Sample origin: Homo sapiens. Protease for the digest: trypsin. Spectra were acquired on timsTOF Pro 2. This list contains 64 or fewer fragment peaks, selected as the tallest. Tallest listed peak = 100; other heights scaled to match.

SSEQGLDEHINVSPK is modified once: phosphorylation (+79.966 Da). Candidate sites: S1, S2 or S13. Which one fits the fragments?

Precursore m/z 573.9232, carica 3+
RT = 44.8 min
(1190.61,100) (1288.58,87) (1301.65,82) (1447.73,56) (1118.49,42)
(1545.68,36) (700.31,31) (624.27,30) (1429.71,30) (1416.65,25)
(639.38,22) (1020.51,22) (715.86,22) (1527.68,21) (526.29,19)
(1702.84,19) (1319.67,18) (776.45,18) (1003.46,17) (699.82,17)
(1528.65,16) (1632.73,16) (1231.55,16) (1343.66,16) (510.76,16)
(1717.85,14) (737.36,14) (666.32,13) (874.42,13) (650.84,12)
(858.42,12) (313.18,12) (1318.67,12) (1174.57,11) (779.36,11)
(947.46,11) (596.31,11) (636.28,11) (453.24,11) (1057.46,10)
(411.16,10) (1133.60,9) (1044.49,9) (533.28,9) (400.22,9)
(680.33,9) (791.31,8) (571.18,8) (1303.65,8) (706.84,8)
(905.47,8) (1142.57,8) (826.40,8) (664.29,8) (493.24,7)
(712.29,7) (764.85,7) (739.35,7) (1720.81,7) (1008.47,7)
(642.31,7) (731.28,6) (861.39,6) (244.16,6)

It is S13, and not S2, that fits y9 at 1118.49, y11 at 1288.58 and y13 at 1545.68. Placement on S13 fits y9 at 1118.49, y11 at 1288.58 and y13 at 1545.68; placement on S1 does not. It sits on S13: SSEQGLDEHINVS(ph)PK.

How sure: very strong, 99%
Ions assigned: 244.16 (y2 +PK); 411.16 (y3 +S(ph)); 624.27 (y5 +NV); 737.36 (y6 +I); 874.42 (y7 +H); 1003.46 (y8 +E); 1118.49 (y9 +D); 1288.58 (y11 +GL); 1416.65 (y12 +Q); 1545.68 (y13 +E); 1632.73 (y14 +S); 526.29 (y5-H3PO4); 639.38 (y6-H3PO4); 776.45 (y7-H3PO4); 905.47 (y8-H3PO4); 453.24 (y8-H3PO4^2); 1020.51 (y9-H3PO4); 510.76 (y9-H3PO4^2); 1133.60 (y10-H3PO4); 1190.61 (y11-H3PO4); 636.28 (y11-NH3^2); 1318.67 (y12-H3PO4); 699.82 (y12-H2O^2); 700.31 (y12-NH3^2); 1447.73 (y13-H3PO4); 1527.68 (y13-H2O); 1528.65 (y13-NH3); 764.85 (y13-NH3^2); 1319.67 (y12-H3PO4 iso1)